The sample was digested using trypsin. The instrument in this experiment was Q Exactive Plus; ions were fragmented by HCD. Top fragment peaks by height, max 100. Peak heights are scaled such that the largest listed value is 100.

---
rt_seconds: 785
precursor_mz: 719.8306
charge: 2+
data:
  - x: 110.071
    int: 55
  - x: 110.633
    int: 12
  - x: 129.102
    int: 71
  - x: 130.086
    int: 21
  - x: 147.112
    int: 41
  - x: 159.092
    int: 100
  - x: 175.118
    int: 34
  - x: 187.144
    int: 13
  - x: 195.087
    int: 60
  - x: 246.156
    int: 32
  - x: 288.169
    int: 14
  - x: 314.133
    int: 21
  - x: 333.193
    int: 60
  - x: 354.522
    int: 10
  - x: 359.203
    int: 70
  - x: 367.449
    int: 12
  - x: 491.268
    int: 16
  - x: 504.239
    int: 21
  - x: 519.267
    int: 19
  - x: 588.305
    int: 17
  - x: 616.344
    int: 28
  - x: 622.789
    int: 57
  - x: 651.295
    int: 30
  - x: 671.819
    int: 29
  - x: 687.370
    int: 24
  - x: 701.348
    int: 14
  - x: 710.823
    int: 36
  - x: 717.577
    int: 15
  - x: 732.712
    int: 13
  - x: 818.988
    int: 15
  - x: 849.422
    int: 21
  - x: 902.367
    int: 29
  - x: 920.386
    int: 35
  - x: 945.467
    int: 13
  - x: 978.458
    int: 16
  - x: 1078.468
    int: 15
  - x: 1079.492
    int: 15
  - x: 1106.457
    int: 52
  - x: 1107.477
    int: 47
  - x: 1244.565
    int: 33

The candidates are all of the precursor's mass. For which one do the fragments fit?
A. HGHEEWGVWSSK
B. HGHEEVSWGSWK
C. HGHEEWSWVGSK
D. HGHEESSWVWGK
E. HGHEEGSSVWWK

E, HGHEEGSSVWWK.

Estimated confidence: high, 99%
Ion assignments: 110.07 = imm. H, 129.10 = y1-H2O+, 130.09 = y1-NH3+, 147.11 = y1+, 159.09 = imm. W, 195.09 = b2+, 314.13 = b3-H2O+, 333.19 = y2+, 519.27 = y3+, 622.79 = y10++, 651.30 = y11++, 687.37 = y5-H2O+, 710.82 = precursor-H2O++, 849.42 = y7+, 902.37 = b9-H2O+, 920.39 = b9+, 978.46 = y8+, 1078.47 = a10+, 1106.46 = b10+, 1244.57 = y10+